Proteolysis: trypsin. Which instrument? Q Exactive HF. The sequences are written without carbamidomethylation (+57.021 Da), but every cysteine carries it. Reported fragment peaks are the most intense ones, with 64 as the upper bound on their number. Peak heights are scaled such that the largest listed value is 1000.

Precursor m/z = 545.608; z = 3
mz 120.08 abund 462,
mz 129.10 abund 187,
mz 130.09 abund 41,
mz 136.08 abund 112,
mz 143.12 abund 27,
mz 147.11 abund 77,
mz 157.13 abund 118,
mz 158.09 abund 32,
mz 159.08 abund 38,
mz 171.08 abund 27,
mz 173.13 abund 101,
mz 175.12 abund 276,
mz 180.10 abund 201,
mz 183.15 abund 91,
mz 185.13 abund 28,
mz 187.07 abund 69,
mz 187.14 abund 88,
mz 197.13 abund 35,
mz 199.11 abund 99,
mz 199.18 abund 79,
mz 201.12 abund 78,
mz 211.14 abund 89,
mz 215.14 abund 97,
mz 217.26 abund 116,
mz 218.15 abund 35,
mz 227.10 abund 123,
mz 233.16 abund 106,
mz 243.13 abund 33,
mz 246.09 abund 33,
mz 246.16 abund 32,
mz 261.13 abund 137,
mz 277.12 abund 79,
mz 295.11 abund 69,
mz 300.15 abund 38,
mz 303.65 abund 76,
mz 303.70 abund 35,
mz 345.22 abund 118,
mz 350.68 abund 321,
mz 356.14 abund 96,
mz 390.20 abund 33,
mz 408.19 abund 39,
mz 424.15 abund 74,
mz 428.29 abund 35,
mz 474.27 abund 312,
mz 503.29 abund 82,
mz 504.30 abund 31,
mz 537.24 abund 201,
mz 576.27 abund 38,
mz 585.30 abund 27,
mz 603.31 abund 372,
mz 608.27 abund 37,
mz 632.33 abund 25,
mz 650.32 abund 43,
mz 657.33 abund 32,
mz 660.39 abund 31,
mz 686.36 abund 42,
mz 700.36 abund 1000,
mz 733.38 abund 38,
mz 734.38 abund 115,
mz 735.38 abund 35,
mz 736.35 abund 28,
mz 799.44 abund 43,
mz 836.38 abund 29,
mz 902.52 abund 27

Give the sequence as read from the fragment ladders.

Taking the precursor at m/z 545.608 with its charge of 3+, we get a neutral mass of 1633.802 Da.

Start at 19.018 (water plus a proton) and follow the y series from the C-terminus:
y1 175.12: +156.10 = R
y2 246.16: +71.04 = A
y3 345.22: +99.06 = V
y4 474.27: +129.05 = E
y5 603.31: +129.04 = E
y6 700.36: +97.05 = P
y7 799.44: +99.08 = V
From: last y ion; to: whole peptide (MH+); difference: 835.37 = an unread stretch

Start at 1.007 (a proton) and follow the b series from the N-terminus:
b2 261.13: +260.12 = a gap, perhaps L/I + M(+15.99), or P + Y
b3 408.19: +147.06 = F
b4 537.24: +129.05 = E
b5 650.32: +113.08 = L/I
b? 836.38: +186.06 = a gap, perhaps W, or A + D, or E + G

What the steps support is [gap 260.12]FEL[gap 186.06]VPEEVAR; they leave the rest open. Mass does not tell L from I, so L stands for either.

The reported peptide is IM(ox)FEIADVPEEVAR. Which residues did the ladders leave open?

IM(ox) weighs 260.119, for the gap of 260.12.
AD weighs 186.064, for the gap of 186.06.
Whole peptide: calculated 1633.802 Da, measured 1633.802.

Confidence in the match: very strong
Identified fragments:
  120.08 immonium F
  157.13 internal IA-CO
  158.09 y1-NH3
  159.08 internal AD-CO
  175.12 y1
  185.13 internal IA
  187.07 internal AD
  197.13 b2-CH4SO
  199.11 internal PE-CO
  215.14 internal EI-CO
  227.10 internal PE
  243.13 internal EI
  246.16 y2
  261.13 b2
  277.12 internal FE
  295.11 internal M(ox)F
  300.15 internal IAD
  345.22 y3
  350.68 y6^2+
  356.14 internal PEE
  408.19 b3
  424.15 internal M(ox)FE
  474.27 y4
  537.24 b4
  585.30 y5-H2O
  603.31 y5
  650.32 b5
  700.36 y6
  799.44 y7
  836.38 b7